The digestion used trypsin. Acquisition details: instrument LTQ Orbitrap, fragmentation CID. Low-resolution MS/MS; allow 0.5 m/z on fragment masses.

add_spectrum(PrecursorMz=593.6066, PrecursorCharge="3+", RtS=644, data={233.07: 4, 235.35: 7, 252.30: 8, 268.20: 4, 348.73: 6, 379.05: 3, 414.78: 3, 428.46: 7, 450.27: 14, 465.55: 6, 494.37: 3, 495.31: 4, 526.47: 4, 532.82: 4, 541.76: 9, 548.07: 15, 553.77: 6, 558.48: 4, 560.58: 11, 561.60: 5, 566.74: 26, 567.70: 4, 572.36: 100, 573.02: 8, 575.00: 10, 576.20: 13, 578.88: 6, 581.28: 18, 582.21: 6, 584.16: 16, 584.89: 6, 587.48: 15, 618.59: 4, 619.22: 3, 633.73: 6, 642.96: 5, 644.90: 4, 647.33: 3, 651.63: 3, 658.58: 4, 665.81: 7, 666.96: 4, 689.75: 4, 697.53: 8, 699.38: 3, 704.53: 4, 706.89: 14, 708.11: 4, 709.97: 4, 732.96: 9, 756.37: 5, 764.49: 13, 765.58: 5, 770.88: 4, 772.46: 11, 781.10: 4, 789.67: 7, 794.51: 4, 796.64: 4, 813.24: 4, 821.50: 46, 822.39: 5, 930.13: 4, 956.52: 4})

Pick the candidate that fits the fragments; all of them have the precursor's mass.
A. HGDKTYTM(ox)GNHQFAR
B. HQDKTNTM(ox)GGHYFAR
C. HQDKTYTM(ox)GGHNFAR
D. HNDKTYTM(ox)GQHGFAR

Choose D, HNDKTYTM(ox)GQHGFAR. Matched b and y ions per candidate: 5 for A, 3 for B, 3 for C and 10 for D.

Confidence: secure
Matched peaks:
mz,ion
252.30,b2
450.27,y4
495.31,b4
548.07,y14^3
587.48,y5
642.96,y11^2
697.53,y6-18
706.89,y12^2
764.49,y13^2
772.46,y7
821.50,y14^2